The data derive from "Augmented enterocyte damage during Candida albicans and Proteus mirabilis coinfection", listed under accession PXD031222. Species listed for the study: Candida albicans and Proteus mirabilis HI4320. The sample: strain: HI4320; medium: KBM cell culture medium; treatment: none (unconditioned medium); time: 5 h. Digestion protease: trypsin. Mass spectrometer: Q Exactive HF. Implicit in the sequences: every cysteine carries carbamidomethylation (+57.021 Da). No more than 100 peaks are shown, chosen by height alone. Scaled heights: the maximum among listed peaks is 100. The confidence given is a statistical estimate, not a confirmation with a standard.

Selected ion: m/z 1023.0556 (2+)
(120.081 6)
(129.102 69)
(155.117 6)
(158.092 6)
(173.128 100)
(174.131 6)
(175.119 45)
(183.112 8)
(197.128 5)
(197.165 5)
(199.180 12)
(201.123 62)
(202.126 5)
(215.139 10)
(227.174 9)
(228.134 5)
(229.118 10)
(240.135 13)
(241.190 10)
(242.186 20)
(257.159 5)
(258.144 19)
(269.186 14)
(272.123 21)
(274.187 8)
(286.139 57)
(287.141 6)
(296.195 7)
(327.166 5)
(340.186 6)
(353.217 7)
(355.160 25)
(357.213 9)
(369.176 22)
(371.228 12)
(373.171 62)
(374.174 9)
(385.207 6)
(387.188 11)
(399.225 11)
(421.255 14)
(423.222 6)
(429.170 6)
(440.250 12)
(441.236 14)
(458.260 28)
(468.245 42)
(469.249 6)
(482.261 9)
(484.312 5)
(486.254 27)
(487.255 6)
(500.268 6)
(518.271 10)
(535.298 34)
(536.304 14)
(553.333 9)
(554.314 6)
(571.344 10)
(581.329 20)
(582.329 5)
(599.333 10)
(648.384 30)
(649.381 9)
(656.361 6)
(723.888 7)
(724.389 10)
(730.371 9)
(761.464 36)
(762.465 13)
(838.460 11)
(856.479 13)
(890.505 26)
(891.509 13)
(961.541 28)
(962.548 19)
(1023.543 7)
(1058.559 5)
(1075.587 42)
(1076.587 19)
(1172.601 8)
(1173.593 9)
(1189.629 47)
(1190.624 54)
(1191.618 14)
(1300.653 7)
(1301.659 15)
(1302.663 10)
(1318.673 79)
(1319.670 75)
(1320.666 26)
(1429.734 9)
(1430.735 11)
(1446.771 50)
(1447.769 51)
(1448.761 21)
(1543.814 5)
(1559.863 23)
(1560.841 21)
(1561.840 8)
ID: TVGDLLKENNAEIINFVR, 99%
Molecular formula: C90H149N25O29; Theoretical neutral mass: 2044.0953 Da; Precursor error: +0.7 ppm; Protein: Elongation factor Ts (tsf, B4F2D2); Observed mass: 2044.097 Da
Fragment ions:
imm. F: 120.081
y1-NH3: 158.092
a2: 173.128
a2 iso1: 174.131
y1: 175.119
b2-H2O: 183.112
int(LL-CO): 199.180
b2: 201.123
b2 iso1: 202.126
int(LL): 227.174
int(IN): 228.134
int(DL): 229.118
b3-H2O: 240.135
int(LK): 242.186
y2-NH3: 257.159
b3: 258.144
int(VGD): 272.123
y2: 274.187
int(GDL): 286.139
int(GDL) iso1: 287.141
int(LKE-H2O): 353.217
b4-H2O: 355.160
int(LKE): 371.228
b4: 373.171
b4 iso1: 374.174
int(VGDL): 385.207
int(GDLL): 399.225
y3: 421.255
int(ENNA): 429.170
a5: 458.260
b5-H2O: 468.245
b5-H2O iso1: 469.249
int(LLKE): 484.312
b5: 486.254
b5 iso1: 487.255
y4-NH3: 518.271
y4: 535.298
y4 iso1: 536.304
a6: 571.344
b6-H2O: 581.329
b6-H2O iso1: 582.329
b6: 599.333
y5: 648.384
y12++: 723.888
y12++ iso1: 724.389
y6: 761.464
y6 iso1: 762.465
b8-H2O: 838.460
b8: 856.479
y7: 890.505
y7 iso1: 891.509
y8: 961.541
y8 iso1: 962.548
y9-NH3: 1058.559
y9: 1075.587
y9 iso1: 1076.587
y10-NH3: 1172.601
y10: 1189.629
y10 iso1: 1190.624
y10 iso2: 1191.618
y11-H2O: 1300.653
y11: 1318.673
y11 iso1: 1319.670
y11 iso2: 1320.666
y12-NH3: 1429.734
y12-NH3 iso1: 1430.735
y12: 1446.771
y12 iso1: 1447.769
y12 iso2: 1448.761
y13: 1559.863